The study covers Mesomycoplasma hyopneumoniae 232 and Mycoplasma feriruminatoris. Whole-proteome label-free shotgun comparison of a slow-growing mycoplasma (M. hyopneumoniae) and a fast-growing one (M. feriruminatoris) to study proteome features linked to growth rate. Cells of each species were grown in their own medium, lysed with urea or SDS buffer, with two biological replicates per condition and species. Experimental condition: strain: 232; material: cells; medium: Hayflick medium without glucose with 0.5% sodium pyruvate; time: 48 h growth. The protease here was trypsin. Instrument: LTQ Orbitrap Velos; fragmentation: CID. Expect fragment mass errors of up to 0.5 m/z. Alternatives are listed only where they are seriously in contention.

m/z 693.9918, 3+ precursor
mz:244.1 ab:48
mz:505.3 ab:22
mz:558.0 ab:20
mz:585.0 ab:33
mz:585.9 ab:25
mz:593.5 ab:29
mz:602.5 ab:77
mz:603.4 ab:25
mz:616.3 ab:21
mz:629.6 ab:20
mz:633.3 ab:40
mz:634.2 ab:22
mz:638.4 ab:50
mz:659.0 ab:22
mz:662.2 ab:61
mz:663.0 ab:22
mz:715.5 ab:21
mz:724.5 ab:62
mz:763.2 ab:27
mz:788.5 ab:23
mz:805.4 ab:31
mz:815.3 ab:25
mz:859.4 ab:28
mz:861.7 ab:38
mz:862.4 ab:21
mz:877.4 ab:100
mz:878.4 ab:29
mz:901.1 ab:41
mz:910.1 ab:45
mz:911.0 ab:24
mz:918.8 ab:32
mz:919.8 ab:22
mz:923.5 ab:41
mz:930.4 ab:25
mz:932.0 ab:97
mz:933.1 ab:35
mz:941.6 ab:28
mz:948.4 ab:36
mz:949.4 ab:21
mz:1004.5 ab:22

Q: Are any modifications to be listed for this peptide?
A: No modification to report.

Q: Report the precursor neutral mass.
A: 2078.954 Da = 3 × (m/z − 1.00728).

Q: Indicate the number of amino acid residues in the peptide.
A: A total of 20 residues.

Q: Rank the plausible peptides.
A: AQSFAQATAQQANTSESDPK
Chance of being right: 99%

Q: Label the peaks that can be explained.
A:
ion	m/z
y2	244.1
b5	505.3
b11-H2O^2	558.0
b12-H2O^2	593.5
b12^2	602.5
b6-NH3	616.3
b6	633.3
b6 13C	634.2
y12^2	638.4
y6	662.2
y6 13C	663.0
y14-H2O^2	715.5
y14^2	724.5
y15^2	788.5
b8	805.4
b9-NH3 or y8-H2O	859.4
b17^2	861.7
y8	877.4
y8 13C	878.4
b18-H2O^2	910.1
b18^2	918.8
y9-H2O	930.4
y9	948.4
y9 13C	949.4
b10	1004.5

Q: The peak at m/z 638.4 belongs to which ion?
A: m/z 638.4 is labelled y12^2, which refers to the last 12 residues (AQQANTSESDPK), charge 2+.

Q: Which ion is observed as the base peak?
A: Peak m/z 877.4 -> y8: the last 8 residues (NTSESDPK), charge 1+.